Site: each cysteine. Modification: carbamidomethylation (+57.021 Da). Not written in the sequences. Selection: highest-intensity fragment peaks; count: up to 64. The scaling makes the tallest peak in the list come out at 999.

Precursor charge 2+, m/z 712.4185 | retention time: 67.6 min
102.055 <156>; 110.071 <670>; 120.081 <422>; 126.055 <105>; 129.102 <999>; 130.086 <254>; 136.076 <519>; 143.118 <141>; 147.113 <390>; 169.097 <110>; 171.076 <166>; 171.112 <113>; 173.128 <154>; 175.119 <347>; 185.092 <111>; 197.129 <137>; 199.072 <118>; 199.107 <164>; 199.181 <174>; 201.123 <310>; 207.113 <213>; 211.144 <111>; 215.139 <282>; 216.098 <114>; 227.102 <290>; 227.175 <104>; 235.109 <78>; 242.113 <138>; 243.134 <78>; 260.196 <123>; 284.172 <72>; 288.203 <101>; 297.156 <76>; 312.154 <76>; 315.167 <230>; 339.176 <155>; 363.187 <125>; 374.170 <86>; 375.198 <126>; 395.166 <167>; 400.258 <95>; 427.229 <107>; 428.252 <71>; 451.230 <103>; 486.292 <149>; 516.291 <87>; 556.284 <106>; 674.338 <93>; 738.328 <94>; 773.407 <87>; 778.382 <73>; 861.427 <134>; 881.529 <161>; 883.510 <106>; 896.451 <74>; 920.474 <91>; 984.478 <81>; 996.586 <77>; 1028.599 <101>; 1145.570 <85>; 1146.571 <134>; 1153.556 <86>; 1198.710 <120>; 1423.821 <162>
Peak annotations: 147.113 y1 | 284.172 y2 | 556.284 y5 | 883.510 y8 | 996.586 y9 | 315.167 b3 | 428.252 b4 | 129.102 y1-H2O | 130.086 y1-NH3 | 169.097 b2-NH3 | 297.156 b3-H2O | 400.258 a4 | 1423.821 parent | 102.055 imm E | 110.071 imm H
Candidates:
  KGEILTLLASNHK | 0.99
Mods: none
Elemental formula: C63H110N18O19
Matched intensity: 33%
Bond coverage: 6 of 12
Source protein: Spectrin alpha chain (A0A5K4F8H0)
Position in protein: 991-1003
Species: Schistosoma mansoni
Measured neutral mass: 1422.822 Da
Order not fixed by the main ion series: K1-E3, T6-L8, A9-N11

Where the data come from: The sample was taken from Schistosoma mansoni. Sample details: material: male head; time: adult, 45 days after mouse infection; sex: male. Proteins were digested with trypsin.